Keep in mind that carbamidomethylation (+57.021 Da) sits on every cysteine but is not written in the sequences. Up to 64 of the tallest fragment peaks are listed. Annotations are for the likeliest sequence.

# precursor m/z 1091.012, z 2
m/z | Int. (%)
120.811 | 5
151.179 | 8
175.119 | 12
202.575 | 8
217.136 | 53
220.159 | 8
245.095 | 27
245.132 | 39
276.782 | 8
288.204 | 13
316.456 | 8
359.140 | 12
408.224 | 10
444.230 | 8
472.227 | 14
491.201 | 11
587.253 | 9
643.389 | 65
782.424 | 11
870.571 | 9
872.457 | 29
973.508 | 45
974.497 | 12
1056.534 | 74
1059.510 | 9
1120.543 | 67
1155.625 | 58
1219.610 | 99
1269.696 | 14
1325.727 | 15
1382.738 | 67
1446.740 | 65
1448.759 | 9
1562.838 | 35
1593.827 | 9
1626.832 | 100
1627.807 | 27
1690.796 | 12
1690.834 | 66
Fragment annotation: y1 = 175.119, y2 = 288.204, y6 = 643.389, y8 = 872.457, y9 = 973.508, y10 = 1120.543, y11 = 1219.610, y14 = 1446.740, y16 = 1690.834, b2 = 245.132, b4 = 491.201, y13-CH4SO = 1325.727, y14-CH4SO = 1382.738, y16-CH4SO = 1626.832, a2 = 217.136, PM[+15.9949] internal = 245.095, PM[+15.9949]GG internal = 359.140
Top candidate: MLMDPM[+15.9949]GGIVM[+15.9949]TNDGNAILR
ID confidence: secure, 99%
Observed mass: 2180.009 Da | Order not shown by the fragments: M1-L2, M3-D4, P5-M6, G7-I9, N13-D14, G15-I18

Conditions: The study's record names Spodoptera frugiperda and Trichoplusia ni. Sample details: strain: High Five; material: cells; extract: tryptic peptides, high pH reversed-phase prefractionated; method: MaxQuant Andromeda peak list, HCD FTMS. Proteins were digested with trypsin. Note that fragments of known charge are reported as if singly charged.